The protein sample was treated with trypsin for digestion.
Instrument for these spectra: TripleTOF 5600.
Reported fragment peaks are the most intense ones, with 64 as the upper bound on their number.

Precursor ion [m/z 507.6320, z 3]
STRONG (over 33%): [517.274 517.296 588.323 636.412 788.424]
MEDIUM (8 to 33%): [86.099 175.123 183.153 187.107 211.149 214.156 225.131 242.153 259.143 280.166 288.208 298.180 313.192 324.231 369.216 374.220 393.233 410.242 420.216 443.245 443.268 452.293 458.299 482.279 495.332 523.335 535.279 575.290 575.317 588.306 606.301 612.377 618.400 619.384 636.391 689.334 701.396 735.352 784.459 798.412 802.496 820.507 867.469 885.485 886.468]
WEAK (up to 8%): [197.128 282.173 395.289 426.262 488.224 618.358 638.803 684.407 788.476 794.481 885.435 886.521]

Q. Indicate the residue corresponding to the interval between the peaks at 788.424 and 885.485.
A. The distance between the peaks is 97.061, which fits the residue mass of proline (P), 97.053.

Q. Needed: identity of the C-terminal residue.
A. Residue: arginine (R).

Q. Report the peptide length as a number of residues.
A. It contains 15 residues.

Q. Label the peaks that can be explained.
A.
mz,ion
175.123,y1 +R
420.216,y4 +SSA
517.274,y5 +P
259.143,y5++
588.306,y6 +A
701.396,y7 +L
788.424,y8 +S
885.485,y9 +P
443.245,y9++
242.153,b2 +QL
313.192,b3 +A
410.242,b4 +P
523.335,b5 +L
636.412,b6 +L
820.507,b8 +PS
867.469,y9-H2O
618.400,b6-H2O
619.384,b6-NH3
802.496,b8-H2O
214.156,a2
495.332,a5
280.166,internal LPS-H2O
298.180,internal LPS
324.231,internal PLL
369.216,internal PSLA
86.099,L/I immonium

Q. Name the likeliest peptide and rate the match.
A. QLAPLLPSLAPSSAR (almost certain)

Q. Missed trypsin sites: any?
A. It has none.